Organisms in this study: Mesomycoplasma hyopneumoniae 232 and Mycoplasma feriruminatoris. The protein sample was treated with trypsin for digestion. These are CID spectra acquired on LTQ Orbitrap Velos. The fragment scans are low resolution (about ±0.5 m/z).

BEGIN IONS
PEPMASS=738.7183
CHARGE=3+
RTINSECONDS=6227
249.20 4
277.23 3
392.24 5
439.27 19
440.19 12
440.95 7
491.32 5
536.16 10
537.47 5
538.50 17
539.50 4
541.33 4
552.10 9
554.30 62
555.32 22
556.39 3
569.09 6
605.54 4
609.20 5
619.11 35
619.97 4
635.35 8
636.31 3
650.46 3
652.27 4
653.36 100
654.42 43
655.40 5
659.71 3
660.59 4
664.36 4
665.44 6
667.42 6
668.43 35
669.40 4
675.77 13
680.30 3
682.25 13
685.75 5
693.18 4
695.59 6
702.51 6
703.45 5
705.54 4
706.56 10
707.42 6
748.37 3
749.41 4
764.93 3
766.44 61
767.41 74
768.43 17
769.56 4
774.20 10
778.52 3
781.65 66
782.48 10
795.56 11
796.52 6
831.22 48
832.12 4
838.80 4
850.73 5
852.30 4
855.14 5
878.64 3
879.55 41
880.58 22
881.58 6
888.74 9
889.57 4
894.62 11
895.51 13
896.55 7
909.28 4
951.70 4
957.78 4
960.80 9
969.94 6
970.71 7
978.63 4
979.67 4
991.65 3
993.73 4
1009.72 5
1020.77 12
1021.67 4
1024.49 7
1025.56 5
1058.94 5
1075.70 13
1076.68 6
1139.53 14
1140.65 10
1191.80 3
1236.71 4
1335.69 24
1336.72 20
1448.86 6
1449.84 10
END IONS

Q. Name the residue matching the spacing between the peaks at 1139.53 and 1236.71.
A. Subtraction gives 97.18, which matches the residue mass of proline (P) (97.05).

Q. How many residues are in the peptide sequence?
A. A total of 18 residues.

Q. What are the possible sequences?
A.
1. YIDYLVQEDPVLLVDYTR, probability 0.99

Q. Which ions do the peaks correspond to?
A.
a(2): 249.20
b(2): 277.23
b(3): 392.24
y(3): 439.27
y(9)++: 538.50
y(4): 554.30
b(10)++: 619.11
y(5)-H2O: 635.35
y(5): 653.36
y(5) iso1: 654.42
b(11)++ or b(5): 668.43
y(6): 766.44
b(6): 767.41
b(6) iso1: 768.43
y(13)++: 774.20
b(13)++: 781.65
b(14)++: 831.22
y(7): 879.55
y(7) iso1: 880.58
b(15)++: 888.74
b(7): 895.51
b(7) iso1: 896.55
y(8): 978.63
b(17)++: 1020.77
b(8): 1024.49
b(8) iso1: 1025.56
y(9): 1075.70
y(9) iso1: 1076.68
b(9): 1139.53
b(9) iso1: 1140.65
b(10): 1236.71
b(11): 1335.69
b(11) iso1: 1336.72
b(12): 1448.86